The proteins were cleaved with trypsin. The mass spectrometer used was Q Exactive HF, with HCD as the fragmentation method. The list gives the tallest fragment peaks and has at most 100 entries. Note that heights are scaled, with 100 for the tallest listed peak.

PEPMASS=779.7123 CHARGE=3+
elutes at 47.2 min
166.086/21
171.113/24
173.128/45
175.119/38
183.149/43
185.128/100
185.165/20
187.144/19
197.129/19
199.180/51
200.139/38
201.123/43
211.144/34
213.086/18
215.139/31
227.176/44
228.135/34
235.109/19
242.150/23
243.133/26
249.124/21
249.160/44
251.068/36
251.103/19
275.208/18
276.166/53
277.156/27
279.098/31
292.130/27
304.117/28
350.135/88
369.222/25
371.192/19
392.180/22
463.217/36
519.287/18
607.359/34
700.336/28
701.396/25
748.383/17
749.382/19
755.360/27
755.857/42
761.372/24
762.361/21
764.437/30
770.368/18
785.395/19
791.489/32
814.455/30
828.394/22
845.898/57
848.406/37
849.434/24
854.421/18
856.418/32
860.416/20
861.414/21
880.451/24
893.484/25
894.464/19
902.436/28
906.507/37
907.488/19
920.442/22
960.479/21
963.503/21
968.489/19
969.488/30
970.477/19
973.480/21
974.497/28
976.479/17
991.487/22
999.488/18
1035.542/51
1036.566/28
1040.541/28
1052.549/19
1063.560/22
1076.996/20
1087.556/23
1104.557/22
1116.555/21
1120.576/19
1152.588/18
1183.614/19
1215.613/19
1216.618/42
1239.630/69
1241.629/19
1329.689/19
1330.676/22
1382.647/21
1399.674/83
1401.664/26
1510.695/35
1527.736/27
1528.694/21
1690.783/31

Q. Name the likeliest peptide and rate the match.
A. AIADYLYQC[Carbamidomethyl]GFEDALNAFKK
Certainty: 99%

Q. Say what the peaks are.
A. 185.128 = b2+, 350.135 = internal ADY, 1399.674 = y12+, 1239.630 = y11+, 845.898 = y14++, 1035.542 = y9+, 755.857 = y13-NH3++, 906.507 = y8+, 463.217 = internal IADY, 1510.695 = y13-NH3+, 607.359 = y5+, 791.489 = y7+, 1690.783 = y14+, 902.436 = y15++, 700.336 = y12++, 1527.736 = y13+, 755.360 = y13-H2O++, 920.442 = b8-H2O+, 392.180 = internal DYL, 1382.647 = y12-NH3+, 1076.996 = y18++, 371.192 = b4+, 275.208 = y2+

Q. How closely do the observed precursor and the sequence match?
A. Since the calculated m/z is 779.7122, the error works out to +0.2 ppm.

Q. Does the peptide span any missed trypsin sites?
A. Yes, 1; the enzyme did not cut after K19.

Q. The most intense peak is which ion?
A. The identity of the m/z 185.128 peak is b2+: the first 2 residues (AI), charge 1+.